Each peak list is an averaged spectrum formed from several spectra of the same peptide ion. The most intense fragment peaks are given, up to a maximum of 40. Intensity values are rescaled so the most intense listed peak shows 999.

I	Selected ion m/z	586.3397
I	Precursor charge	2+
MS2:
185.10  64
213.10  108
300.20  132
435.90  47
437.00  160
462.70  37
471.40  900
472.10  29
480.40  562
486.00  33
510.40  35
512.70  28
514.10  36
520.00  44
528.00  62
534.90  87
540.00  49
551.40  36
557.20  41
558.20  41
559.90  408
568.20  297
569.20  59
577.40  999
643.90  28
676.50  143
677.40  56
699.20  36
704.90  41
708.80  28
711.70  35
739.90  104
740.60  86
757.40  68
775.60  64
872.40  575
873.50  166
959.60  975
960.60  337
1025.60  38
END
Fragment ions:
parent-H2O²⁺: 577.40
y(8): 959.60
y(8)-H2O²⁺: 471.40
y(7): 872.40
y(8)²⁺: 480.40
y(8) iso1: 960.60
y(7) iso1: 873.50
y(7)²⁺: 437.00
y(5): 676.50
b(3): 300.20
b(2): 213.10
y(6)-H2O: 757.40
y(6): 775.60
a(2): 185.10
y(5) iso1: 677.40
y(4)-NH3: 558.20
y(4)-H2O: 557.20
b(9): 1025.60
Candidates:
#1 VLSPVTELWK 99%
Modified residues: none
Calculated mass: 1170.6649 Da
Explained intensity: 77%
Backbone bonds with an ion: 5 of 9
Taxon: Schizosaccharomyces pombe
Residues whose order the peaks leave open: V1-L2, T6-W9

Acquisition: organism=Schizosaccharomyces pombe. Acquired with CID fragmentation. Low-resolution MS/MS; allow 0.5 m/z on fragment masses.